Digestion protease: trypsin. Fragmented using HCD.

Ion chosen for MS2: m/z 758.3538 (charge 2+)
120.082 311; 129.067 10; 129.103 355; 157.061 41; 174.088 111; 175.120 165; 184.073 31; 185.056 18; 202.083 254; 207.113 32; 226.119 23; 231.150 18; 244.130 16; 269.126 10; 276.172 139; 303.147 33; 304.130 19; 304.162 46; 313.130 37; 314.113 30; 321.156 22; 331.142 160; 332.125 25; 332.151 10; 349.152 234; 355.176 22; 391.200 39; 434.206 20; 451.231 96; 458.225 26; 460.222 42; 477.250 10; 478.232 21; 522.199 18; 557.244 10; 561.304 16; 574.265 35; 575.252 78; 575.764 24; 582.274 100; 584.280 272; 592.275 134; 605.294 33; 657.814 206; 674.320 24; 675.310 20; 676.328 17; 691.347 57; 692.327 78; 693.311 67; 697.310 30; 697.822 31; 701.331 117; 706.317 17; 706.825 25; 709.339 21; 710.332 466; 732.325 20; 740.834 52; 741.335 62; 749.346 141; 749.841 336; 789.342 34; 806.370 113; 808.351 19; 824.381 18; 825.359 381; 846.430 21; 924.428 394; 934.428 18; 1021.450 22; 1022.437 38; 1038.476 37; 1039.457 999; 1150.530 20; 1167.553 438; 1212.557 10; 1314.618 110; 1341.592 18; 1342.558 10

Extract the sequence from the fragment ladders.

The precursor, m/z 758.3538 with charge state 2+, has neutral mass 1514.693 Da.

y series, C-terminal residue first, counted from water plus a proton (19.018):
y1 175.120: +156.102 = R
y2 304.162: +129.042 = perhaps E
y3 451.231: +147.069 = F
y4 582.274: +131.043 = M
y5 710.332: +128.058 = Q
y6 825.359: +115.027 = D
y7 924.428: +99.069 = V
y8 1039.457: +115.029 = D
y9 1167.553: +128.096 = K
y10 1314.618: +147.065 = F
From the end of the y ladder to the whole peptide (MH+): 201.08 = a gap consistent with N + S

b series (read from the N-terminus; start 1.007, a proton):
b2 202.083: +201.076 = a gap consistent with N + S
b3 349.152: +147.069 = F
b4 477.250: +128.098 = K
b5 592.275: +115.025 = D
b6 691.347: +99.072 = V
b7 806.370: +115.023 = D
b8 934.428: +128.058 = Q
b? 1341.592: +407.164 = residues left unassigned
Remainder from the last b ion to MH+ minus water: 156.10 = R

Together the steps give <gap 201.076>FKDVDQMF<gap 129.042>R, with each open stretch written as its mass.

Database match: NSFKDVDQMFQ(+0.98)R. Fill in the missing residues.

201.076: NS, 201.075 by calculation
129.042: Q(+0.98), 129.043 by calculation
Its calculated mass is 1514.682 Da, and the precursor gives 1514.693.

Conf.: confident, 99%
Interpreted peaks:
1039.457  y8
710.332  y5
1167.553  y9
924.428  y7
825.359  y6
749.841  parent-NH3^2+
120.082  immonium F
584.280  y9^2+
202.083  b2
349.152  b3
657.814  y10^2+
175.120  y1
331.142  b3-H2O
749.346  parent-H2O^2+
276.172  int(FK)
592.275  b5
701.331  y11^2+
806.370  b7
174.088  a2
1314.618  y10
582.274  y4
451.231  y3
692.327  y11-H2O^2+
575.252  b5-NH3
693.311  y5-NH3
691.347  b6
304.162  y2
460.222  b4-NH3
391.200  int(FKD)
1022.437  y8-NH3
574.265  b5-H2O
789.342  b7-NH3
184.073  b2-H2O
458.225  int(KDVD)
332.125  b3-NH3
575.764  y9-NH3^2+
674.320  b6-NH3
1021.450  y8-H2O
321.156  a3
478.232  int(SFKD)
434.206  y3-NH3
1150.530  y9-NH3
1341.592  b11
185.056  b2-NH3
934.428  b8
244.130  int(KD)
477.250  b4